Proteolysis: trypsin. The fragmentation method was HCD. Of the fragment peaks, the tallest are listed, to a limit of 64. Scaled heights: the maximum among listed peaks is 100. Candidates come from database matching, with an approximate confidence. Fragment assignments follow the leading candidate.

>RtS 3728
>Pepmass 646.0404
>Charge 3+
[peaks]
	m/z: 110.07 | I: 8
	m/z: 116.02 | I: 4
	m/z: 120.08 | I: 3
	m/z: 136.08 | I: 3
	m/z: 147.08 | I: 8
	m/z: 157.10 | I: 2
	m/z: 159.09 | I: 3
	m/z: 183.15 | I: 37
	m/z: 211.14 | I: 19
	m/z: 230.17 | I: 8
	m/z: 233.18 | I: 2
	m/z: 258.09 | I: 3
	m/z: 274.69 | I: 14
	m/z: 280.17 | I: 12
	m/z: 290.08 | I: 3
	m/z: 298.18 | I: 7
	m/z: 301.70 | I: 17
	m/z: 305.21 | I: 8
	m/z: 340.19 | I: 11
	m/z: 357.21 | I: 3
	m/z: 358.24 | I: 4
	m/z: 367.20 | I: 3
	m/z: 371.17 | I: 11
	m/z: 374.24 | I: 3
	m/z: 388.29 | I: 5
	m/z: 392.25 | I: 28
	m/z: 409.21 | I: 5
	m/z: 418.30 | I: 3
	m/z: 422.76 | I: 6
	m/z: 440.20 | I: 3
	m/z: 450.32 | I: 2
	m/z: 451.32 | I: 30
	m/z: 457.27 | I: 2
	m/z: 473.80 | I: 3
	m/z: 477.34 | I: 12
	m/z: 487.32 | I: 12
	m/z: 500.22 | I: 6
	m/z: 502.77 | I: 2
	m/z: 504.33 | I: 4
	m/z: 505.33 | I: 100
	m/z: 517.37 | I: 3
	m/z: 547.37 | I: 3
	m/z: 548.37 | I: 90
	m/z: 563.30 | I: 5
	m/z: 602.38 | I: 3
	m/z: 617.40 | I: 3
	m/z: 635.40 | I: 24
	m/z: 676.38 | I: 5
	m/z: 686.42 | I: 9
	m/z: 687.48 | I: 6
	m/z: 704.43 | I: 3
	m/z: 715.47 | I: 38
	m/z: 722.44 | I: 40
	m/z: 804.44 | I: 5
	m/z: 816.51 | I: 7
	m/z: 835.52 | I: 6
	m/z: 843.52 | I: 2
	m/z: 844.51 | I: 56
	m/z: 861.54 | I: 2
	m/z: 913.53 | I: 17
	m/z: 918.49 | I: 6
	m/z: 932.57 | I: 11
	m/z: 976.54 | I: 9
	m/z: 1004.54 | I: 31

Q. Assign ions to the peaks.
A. 451.32 y_1 +K(+304.21), 548.37 y_2 +P, 274.69 y_2++, 635.40 y_3 +S, 722.44 y_4 +S, 835.52 y_5 +L, 932.57 y_6 +P, 392.25 b_1 +(+304.21)-S, 505.33 b_2 +I, 602.38 b_3 +P, 715.47 b_4 +L, 844.51 b_5 +E, 1004.54 b_6 +C(+57.02), 617.40 y_3-H2O, 704.43 y_4-H2O, 487.32 b_2-H2O, 477.34 a_2, 687.48 a_4, 816.51 a_5, 976.54 a_6, 183.15 internal IP-CO, 211.14 internal IP, 258.09 internal C(+57.02)P, 280.17 internal PLS-H2O, 290.08 internal EC(+57.02), 298.18 internal PLS, 340.19 internal PLE, 371.17 internal C(+57.02)PL, 500.22 internal PLEC(+57.02), 305.21 intact tag

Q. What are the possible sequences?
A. (+304.21)-SIPLEC(+57.02)PLSSPK(+304.21)
Certainty: firm, 99%

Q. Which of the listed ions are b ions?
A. b1, b2, b3, b4, b5 and b6.

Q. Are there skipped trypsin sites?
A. There are none.

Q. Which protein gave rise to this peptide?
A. A-kinase anchor protein 1, mitochondrial (AKAP1, Q92667), residues 142 to 153.